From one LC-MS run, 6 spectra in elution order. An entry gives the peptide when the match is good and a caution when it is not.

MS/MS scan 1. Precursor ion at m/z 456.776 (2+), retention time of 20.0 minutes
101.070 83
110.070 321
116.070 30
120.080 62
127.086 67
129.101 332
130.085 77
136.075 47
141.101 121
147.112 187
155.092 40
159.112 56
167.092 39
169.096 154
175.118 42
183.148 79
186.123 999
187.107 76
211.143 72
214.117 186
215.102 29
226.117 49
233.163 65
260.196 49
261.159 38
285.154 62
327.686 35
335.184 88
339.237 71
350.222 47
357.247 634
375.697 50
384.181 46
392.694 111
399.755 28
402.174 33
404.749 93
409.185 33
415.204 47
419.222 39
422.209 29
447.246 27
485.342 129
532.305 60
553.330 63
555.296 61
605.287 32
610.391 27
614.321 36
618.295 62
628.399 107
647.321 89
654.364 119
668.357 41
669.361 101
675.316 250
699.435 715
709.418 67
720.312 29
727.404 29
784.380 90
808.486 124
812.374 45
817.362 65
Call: NVAE(+14.02)KPIK 90%
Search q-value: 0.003
Marked peaks:
y1	147.112
y2	260.196
y3	357.247
y4	485.342
y5	628.399
y6	699.435
y6++	350.222
y7++	399.755
b2	214.117
b3	285.154
y1-H2O	129.101
y1-NH3	130.085
y3-H2O	339.237
y5-H2O	610.391
a2	186.123
int. PI-CO	183.148
int. AE(+14.02)-CO	187.107
int. PI	211.143
int. AE(+14.02)	215.102

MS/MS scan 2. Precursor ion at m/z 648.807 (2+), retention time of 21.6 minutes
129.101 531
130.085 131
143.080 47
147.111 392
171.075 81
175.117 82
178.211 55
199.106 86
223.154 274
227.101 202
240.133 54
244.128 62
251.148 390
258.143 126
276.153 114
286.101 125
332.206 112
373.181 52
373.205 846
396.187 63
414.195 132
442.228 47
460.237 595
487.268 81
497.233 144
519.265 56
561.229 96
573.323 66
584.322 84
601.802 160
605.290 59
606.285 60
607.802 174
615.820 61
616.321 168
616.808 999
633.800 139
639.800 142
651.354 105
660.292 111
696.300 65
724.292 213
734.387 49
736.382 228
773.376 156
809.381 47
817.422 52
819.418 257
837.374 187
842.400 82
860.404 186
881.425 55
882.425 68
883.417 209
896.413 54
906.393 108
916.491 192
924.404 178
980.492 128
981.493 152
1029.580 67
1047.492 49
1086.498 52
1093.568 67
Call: (+26.02)-SGDKM(+15.99)YISPEK 70%
Marked peaks:
y1	147.111
y2	276.153
y3	373.205
y4	460.237
y5	573.323
y6	736.382
y7	883.417
b2	171.075
b3	286.101
b4	414.195
b5	561.229
b6	724.292
b7	837.374
b8	924.404
y1-H2O	129.101
y1-NH3	130.085
y2-H2O	258.143
y4-H2O	442.228
y7-CH4SO	819.418
b4-H2O	396.187
b5-CH4SO	497.233
b6-CH4SO	660.292
b7-CH4SO	773.376
b8-CH4SO	860.404
b8-H2O	906.393
b10-CH4SO	1086.498
a2	143.080
a6	696.300
a7	809.381
a8	896.413
prec-CH4SO++	616.808
prec-H2O++	639.800
int. PE-CO	199.106
int. PE	227.101
int. DK	244.128

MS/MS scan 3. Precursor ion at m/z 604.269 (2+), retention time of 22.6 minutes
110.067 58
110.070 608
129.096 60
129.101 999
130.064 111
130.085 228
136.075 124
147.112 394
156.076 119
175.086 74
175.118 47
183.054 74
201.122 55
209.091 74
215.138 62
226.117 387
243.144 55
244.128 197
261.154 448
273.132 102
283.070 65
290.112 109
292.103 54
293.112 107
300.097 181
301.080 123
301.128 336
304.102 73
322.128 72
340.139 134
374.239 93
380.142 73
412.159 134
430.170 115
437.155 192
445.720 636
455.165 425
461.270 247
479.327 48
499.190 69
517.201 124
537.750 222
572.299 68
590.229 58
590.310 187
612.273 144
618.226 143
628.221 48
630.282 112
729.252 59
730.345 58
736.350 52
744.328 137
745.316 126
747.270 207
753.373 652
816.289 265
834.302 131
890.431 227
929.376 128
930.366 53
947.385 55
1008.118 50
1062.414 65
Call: DW(+15.99)HYESLNK 75%
Marked peaks:
y1	147.112
y2	261.154
y3	374.239
y4	461.270
y5	590.310
y6	753.373
y7	890.431
y7++	445.720
b3	455.165
b4	618.226
b5	747.270
b6	834.302
b7	947.385
y1-H2O	129.101
y1-NH3	130.085
y2-H2O	243.144
y2-NH3	244.128
y5-H2O	572.299
y6-NH3	736.350
y8-H2O++	537.750
b2-H2O	300.097
b3-H2O	437.155
b5-H2O	729.252
b6-H2O	816.289
b7-H2O	929.376
a2	290.112
a4	590.229
int. SL	201.122
int. HY-CO	273.132
int. YE	293.112
int. HY	301.128
int. W(+15.99)H	340.139
int. YES	380.142
int. HYE-H2O	412.159
int. HYE	430.170
int. HYES	517.201
H immonium	110.070
Y immonium	136.075

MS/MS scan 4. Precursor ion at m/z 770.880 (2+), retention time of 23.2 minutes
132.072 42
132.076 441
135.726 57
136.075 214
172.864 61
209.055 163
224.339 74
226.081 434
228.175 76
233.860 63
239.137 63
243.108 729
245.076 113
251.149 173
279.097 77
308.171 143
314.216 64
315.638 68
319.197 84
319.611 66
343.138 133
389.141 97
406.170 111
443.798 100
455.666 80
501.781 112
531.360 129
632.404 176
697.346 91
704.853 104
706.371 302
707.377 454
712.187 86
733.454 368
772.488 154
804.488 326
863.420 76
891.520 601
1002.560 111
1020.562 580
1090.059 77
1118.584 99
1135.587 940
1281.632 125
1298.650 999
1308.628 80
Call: NQYDESATTSIK(+28.03)R 70%; or NQYDESATTSIKR(+28.03) 15%
Localization is not certain.
Marked peaks, assuming the first:
y4	531.360
y5	632.404
y6	733.454
y7	804.488
y8	891.520
y9	1020.562
y10	1135.587
y11	1298.650
b2	243.108
b3	406.170
y2-NH3	314.216
y9-H2O	1002.560
y9-H2O++	501.781
y11-NH3	1281.632
y12-H2O++	704.853
b2-NH3	226.081
b3-NH3	389.141
int. DE	245.076
int. YD	279.097
Y immonium	136.075

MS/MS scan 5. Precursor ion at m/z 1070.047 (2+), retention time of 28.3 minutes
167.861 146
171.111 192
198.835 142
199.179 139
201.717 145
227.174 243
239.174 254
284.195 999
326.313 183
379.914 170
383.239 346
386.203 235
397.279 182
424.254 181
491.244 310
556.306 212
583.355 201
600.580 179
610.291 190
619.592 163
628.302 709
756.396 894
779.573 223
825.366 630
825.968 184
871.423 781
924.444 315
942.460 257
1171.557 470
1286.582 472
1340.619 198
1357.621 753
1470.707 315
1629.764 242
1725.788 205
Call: GLLINSAIADTQAN(+0.98)KHSEGAK 98%
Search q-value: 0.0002
Marked peaks:
y5	491.244
y6	628.302
y7	756.396
y8	871.423
y9	942.460
y11	1171.557
y12	1286.582
y13	1357.621
y14	1470.707
b2	171.111
b3	284.195
b4	397.279
y4-H2O	386.203
y6-H2O	610.291
y9-H2O	924.444
y17-NH3	1725.788
int. LL-CO	199.179
int. LL	227.174

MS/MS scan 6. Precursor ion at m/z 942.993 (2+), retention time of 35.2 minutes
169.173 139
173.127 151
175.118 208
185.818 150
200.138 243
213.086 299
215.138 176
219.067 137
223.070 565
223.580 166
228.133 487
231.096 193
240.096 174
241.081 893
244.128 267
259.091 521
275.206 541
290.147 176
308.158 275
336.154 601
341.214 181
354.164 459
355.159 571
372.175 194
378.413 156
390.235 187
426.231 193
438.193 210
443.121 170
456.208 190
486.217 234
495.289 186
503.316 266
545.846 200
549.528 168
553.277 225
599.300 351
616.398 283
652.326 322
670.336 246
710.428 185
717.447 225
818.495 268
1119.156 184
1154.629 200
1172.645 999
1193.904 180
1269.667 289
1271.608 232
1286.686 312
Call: (+42.01)-ESLNLNPEQTTLLDKK 90%
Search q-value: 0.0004
Marked peaks:
y2	275.206
y3	390.235
y4	503.316
y5	616.398
y6	717.447
y7	818.495
y10	1172.645
y11	1286.686
b2	259.091
b3	372.175
b4	486.217
b5	599.300
y10-H2O	1154.629
y11-NH3	1269.667
b2-H2O	241.081
b3-H2O	354.164
a2	231.096
int. LN-CO	200.138
int. TL	215.138
int. LN	228.133
int. DK	244.128
int. LNL	341.214
int. PEQ	355.159
int. PEQT	456.208
int. PEQTTL	670.336

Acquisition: Sample source (organism): Flavobacterium johnsoniae UW101. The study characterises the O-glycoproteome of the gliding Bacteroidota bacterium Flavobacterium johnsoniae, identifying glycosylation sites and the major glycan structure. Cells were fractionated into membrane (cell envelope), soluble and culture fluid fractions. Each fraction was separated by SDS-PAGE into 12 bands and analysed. Sample conditions: strain: UW101; material: soluble fraction; extract: SDS-PAGE gel bands, trypsin digest. Digested with trypsin. The mass spectrometer used for acquisition was Orbitrap Fusion Lumos.